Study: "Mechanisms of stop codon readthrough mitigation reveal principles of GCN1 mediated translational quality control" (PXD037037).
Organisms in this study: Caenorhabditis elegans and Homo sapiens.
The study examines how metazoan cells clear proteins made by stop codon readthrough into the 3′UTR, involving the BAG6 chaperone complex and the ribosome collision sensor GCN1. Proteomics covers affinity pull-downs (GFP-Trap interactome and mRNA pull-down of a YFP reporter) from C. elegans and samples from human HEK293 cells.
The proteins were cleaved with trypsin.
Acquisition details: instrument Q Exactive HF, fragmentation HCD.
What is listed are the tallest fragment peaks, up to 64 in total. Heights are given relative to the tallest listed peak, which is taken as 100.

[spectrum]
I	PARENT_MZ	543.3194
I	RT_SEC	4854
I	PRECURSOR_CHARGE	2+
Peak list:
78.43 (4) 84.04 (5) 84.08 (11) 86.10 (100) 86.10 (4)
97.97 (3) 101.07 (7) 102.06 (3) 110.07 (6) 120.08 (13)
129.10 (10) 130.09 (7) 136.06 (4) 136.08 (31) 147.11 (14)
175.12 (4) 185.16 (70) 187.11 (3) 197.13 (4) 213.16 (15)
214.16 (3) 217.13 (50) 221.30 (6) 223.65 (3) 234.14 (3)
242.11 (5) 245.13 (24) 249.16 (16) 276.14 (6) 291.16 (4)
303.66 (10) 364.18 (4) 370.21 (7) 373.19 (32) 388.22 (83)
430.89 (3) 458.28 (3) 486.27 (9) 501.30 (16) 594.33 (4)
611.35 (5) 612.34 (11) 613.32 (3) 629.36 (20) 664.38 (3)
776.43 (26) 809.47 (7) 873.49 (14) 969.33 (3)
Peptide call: LVPFQLPGSK
How sure: 0.99
Next best: n/a
Mods: none
Molecular formula: C52H84N12O13
Calculated mass: 1084.6281 Da
Error: -3.5 ppm
Intensity explained: 82%
Bond coverage: 8 of 9
Protein: Chondroitin sulfate synthase 1 (CHSY1, Q86X52)
Protein's organism: Homo sapiens
Precursor neutral mass: 1084.624 Da
Fragment assignments:
mz,ion
84.04,immonium Q-17
84.08,immonium K-17
86.10,immonium L/I
101.07,immonium Q
120.08,immonium F
129.10,y(1)-18
130.09,y(1)-17
147.11,y(1)
185.16,a(2)
197.13,internal-VP
213.16,b(2)
217.13,internal-PF-28
234.14,y(2)
242.11,internal-PGS
245.13,internal-PF
276.14,internal-FQ
291.16,y(3)
370.21,y(4)-18
373.19,internal-PFQ
388.22,y(4)
486.27,internal-PFQL
501.30,y(5)
611.35,y(6)-18
612.34,y(6)-17
629.36,y(6)
776.43,y(7)
873.49,y(8)